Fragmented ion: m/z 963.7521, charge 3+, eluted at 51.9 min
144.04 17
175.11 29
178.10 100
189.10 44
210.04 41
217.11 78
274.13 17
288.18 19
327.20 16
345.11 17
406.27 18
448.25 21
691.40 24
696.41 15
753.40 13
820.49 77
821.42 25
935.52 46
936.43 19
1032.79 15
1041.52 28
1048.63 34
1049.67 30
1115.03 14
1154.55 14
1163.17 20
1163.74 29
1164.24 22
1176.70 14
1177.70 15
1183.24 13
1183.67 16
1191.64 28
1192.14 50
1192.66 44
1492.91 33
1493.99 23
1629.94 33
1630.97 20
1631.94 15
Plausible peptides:
* SEAGYGPFGQEHHSQTQLDENESWR, 99%
Elemental formula: C123H173N37O45
Precursor error: -1.4 ppm
Backbone bonds with an ion: 14 of 24
Order taken from the database: S1-E2, P7-H12, S14-T16, N21-E22, S23-W24
Identified fragments: [(175.11, "y1"), (189.10, "a2"), (217.11, "b2"), (288.18, "b3"), (327.20, "b4-H2O"), (345.11, "b4"), (448.25, "y3"), (691.40, "y5"), (820.49, "y6"), (821.42, "y6 iso1"), (935.52, "y7"), (936.43, "y7 iso1"), (1048.63, "y8"), (1163.17, "y19²⁺"), (1176.70, "y9"), (1191.64, "y20²⁺"), (1492.91, "y12"), (1493.99, "y12 iso1"), (1629.94, "y13"), (1630.97, "y13 iso1")]

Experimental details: Enzyme: trypsin. Spectra were acquired by HCD fragmentation. Fragment tolerance: 0.5 m/z.